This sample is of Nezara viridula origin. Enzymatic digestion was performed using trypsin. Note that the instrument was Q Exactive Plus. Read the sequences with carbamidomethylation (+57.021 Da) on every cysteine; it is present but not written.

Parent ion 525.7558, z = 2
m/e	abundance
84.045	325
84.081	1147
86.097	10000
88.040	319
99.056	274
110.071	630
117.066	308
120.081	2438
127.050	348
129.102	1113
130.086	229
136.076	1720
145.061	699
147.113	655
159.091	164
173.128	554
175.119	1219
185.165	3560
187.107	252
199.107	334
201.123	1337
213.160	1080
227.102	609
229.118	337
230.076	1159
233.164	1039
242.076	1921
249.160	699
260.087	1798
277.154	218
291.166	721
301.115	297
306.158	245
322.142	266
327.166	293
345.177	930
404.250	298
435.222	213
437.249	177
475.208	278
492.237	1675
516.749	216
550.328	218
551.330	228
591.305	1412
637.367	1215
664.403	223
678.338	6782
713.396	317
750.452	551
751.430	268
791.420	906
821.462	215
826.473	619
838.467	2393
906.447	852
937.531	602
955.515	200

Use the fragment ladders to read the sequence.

The neutral mass calculated from the precursor m/z 525.7558 and charge 2+ is 1049.497 Da.

In the y series, reading runs from the C-terminus and begins at water plus a proton (19.018):
y1 175.119: +156.101 = R
y2 306.158: +131.039 = M
y3 492.237: +186.079 = W
y4 591.305: +99.068 = V
y5 678.338: +87.033 = S
y6 791.420: +113.082 = L/I
y7 906.447: +115.027 = D
MH+ - last y ion: 144.06 = a mass that would fit G + S

b ions, from the N-terminus, starting at a proton (1.007):
b2 145.061: +144.054 = a mass that would fit G + S
b3 260.087: +115.026 = D

What the steps support is {144.054}DLSVWMR; they leave the rest open. L is written for L/I.

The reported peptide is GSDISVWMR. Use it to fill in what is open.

144.054 = GS (calculated 144.053)
Its calculated mass is 1049.496 Da, and the precursor gives 1049.497.

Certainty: confident
Identified fragments: 86.097 = imm(L/I); 678.338 = y5; 242.076 = b3-H2O; 260.087 = b3; 492.237 = y3; 591.305 = y4; 201.123 = internal-IS; 175.119 = y1; 791.420 = y6; 906.447 = y7; 145.061 = b2; 173.128 = internal-IS-CO; 127.050 = b2-H2O; 229.118 = internal-DI; 88.040 = imm(D); 117.066 = a2; 475.208 = y3-NH3; 187.107 = internal-SV; 306.158 = y2; 516.749 = p-H2O^2+; 159.091 = imm(W)
Further peaks fit a co-eluting peptide: IVSSFLIGSK (2+), giving 147.113 = y1; 213.160 = b2; 291.166 = y3; 404.250 = y4; 664.403 = y6; 751.430 = y7; 838.467 = y8; 937.531 = y9